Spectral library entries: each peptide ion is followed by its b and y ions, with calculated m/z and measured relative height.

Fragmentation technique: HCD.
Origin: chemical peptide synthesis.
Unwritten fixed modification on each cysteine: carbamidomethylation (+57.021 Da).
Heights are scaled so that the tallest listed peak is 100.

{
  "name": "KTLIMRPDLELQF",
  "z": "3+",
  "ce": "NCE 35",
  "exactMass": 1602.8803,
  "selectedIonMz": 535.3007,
  "x": [166.086,230.150,294.145,294.183,343.234,456.318,478.273,534.815,599.337,655.879,719.908,955.539,1068.623,1197.666],
  "height": [100,7,3,2,3,3,14,12,61,18,4,2,2,6],
  "annotation": ["y(1)","b(2)","y(2)","b(5)^2+","b(3)","b(4)","b(8)^2+","b(9)^2+","b(10)^2+","b(11)^2+","b(12)^2+","b(8)","b(9)","b(10)"]
}

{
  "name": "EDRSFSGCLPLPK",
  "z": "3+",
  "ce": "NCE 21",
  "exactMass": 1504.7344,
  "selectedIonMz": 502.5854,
  "x": [147.113,227.655,244.166,284.197,318.143,357.250,361.659,364.212,390.170,392.723,436.239,454.302,470.185,526.727,567.386,575.253,631.340,631.795,635.278,680.322,688.853,722.310,727.417,779.332,784.439,871.471,939.362,1052.447],
  "height": [5,17,35,8,2,4,5,12,6,13,17,100,19,10,34,7,2,4,9,2,3,8,20,7,27,11,17,6],
  "annotation": ["y(1)","y(4)^2+","y(2)","y(5)^2+","b(5)^2+","y(3)","b(6)^2+","y(6)^2+","b(7)^2+","y(7)^2+","y(8)^2+","y(4)","b(8)^2+","b(9)^2+","y(5)","b(10)^2+","y(11)^2+","b(11)^2+","b(5)","b(12)^2+","y(12)^2+","b(6)","y(6)","b(7)","y(7)","y(8)","b(8)","b(9)"]
}

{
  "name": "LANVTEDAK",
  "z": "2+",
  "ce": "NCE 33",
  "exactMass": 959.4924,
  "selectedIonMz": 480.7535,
  "x": [147.113,185.128,218.150,299.171,333.177,462.219,563.267,662.336,776.378,847.416],
  "height": [66,59,47,29,35,22,100,32,95,65],
  "annotation": ["y(1)","b(2)","y(2)","b(3)","y(3)","y(4)","y(5)","y(6)","y(7)","y(8)"]
}

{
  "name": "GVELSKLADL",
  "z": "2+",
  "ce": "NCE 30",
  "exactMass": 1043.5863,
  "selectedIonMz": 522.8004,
  "x": [132.102,157.097,247.129,286.140,559.345,646.377,759.461,798.472,888.504,913.499],
  "height": [39,100,58,48,24,86,71,19,72,20],
  "annotation": ["y(1)","b(2)","y(2)","b(3)","y(5)","y(6)","y(7)","b(8)","y(8)","b(9)"]
}

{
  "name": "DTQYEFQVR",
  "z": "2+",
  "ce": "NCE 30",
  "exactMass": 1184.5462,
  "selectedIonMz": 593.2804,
  "x": [175.119,217.082,274.187,345.140,402.246,485.243,508.204,549.314,637.246,678.357,841.420,969.479],
  "height": [18,18,15,15,20,2,6,54,2,66,100,21],
  "annotation": ["y(1)","b(2)","y(2)","b(3)","y(3)","y(7)^2+","b(4)","y(4)","b(5)","y(5)","y(6)","y(7)"]
}

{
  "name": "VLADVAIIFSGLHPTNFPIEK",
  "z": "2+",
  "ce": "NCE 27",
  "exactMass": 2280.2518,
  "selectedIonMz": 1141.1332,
  "x": [147.113,213.160,276.155,284.197,399.224,486.292,498.292,569.329,633.361,682.413,747.404,795.497,848.451,856.972,892.491,898.491,942.025,942.566,945.504,999.538,1035.057,1082.563,1086.619,1091.599,1195.647,1199.703,1252.668,1336.762,1339.700,1486.769,1599.853,1648.906,1712.937,1795.974],
  "height": [5,9,17,5,43,70,18,70,16,68,9,15,6,13,19,6,11,27,100,6,15,39,6,6,9,5,32,34,57,65,66,9,24,20],
  "annotation": ["y(1)","b(2)","y(2)","b(3)","b(4)","y(4)","b(5)","b(6)","y(5)","b(7)","y(6)","b(8)","y(7)","y(15)^2+","y(16)^2+","b(17)^2+","y(17)^2+","b(9)","y(8)","y(18)^2+","y(19)^2+","y(9)","b(11)","y(20)^2+","y(10)","b(12)","y(11)","b(13)","y(12)","y(13)","y(14)","b(16)","y(15)","b(17)"]
}

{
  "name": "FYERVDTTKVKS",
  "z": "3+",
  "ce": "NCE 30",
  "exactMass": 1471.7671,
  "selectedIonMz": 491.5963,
  "x": [106.050,234.145,281.682,298.645,311.139,332.205,333.213,405.693,439.253,461.308,517.304,562.356,570.788,581.825,596.283,620.322,663.357,684.370,778.430,810.378,877.499,1012.473,1140.568],
  "height": [14,21,2,2,7,10,7,5,3,7,6,6,5,92,3,9,100,4,3,13,2,4,3],
  "annotation": ["y(1)","y(2)","y(5)^2+","b(4)^2+","b(2)","y(6)^2+","y(3)","b(6)^2+","y(8)^2+","y(4)","y(9)^2+","y(5)","b(9)^2+","y(10)^2+","b(4)","b(10)^2+","y(11)^2+","b(11)^2+","y(7)","b(6)","y(8)","b(8)","b(9)"]
}